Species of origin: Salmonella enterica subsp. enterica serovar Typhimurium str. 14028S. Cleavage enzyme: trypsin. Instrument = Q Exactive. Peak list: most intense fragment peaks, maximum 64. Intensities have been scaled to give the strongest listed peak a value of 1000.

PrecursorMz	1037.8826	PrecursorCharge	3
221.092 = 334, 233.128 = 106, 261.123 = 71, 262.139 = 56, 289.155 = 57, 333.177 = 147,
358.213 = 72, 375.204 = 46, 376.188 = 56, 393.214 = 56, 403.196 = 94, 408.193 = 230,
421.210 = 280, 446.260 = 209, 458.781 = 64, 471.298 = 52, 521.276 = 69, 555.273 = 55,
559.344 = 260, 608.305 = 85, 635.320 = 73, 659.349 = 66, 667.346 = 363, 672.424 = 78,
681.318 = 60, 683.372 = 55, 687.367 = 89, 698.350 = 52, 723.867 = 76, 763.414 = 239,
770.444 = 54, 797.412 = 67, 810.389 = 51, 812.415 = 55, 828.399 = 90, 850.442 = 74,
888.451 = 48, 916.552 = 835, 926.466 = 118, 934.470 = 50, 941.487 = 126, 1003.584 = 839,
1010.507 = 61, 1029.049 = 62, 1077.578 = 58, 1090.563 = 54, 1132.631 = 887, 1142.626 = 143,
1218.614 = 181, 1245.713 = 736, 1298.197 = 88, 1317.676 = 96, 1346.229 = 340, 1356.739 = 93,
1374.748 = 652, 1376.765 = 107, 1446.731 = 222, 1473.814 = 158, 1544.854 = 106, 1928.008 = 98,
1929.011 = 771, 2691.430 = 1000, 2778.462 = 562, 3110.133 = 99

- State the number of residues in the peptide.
  28 amino acid residues.

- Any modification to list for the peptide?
  The answer is no.

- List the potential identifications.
  1. GYLSPYFINKPETGAVELESPFILLADK	0.99

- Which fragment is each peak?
  262.14 -> y2, 333.18 -> y3, 446.26 -> y4, 559.34 -> y5, 672.42 -> y6, 916.55 -> y8, 458.78 -> y8++, 1003.58 -> y9, 1132.63 -> y10, 1245.71 -> y11, 1374.75 -> y12, 1473.81 -> y13, 1544.85 -> y14, 1929.01 -> y18, 1029.05 -> y19++, 1142.63 -> y21++, 2691.43 -> y24, 1346.23 -> y24++, 2778.46 -> y25, 221.09 -> b2, 421.21 -> b4, 681.32 -> b6, 828.40 -> b7, 941.49 -> b8, 1356.74 -> y12-H2O, 1077.58 -> y20-NH3++, 403.20 -> b4-H2O, 810.39 -> b7-H2O, 393.21 -> a4, 233.13 -> int PY-CO, 261.12 -> int PY, 358.21 -> int PFI, 375.20 -> int FIN, 408.19 -> int PYF, 471.30 -> int PFIL, 521.28 -> int PYFI, 635.32 -> int PYFIN, 763.41 -> int PYFINK

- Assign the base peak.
  Assignment for m/z 2691.430: y24, i.e. the last 24 residues (PYFINKPETGAVELESPFILLADK), charge 1+.

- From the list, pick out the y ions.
  y2, y3, y4, y5, y6, y8, y9, y10, y11, y12, y13, y14, y18, y19, y21, y24 and y25.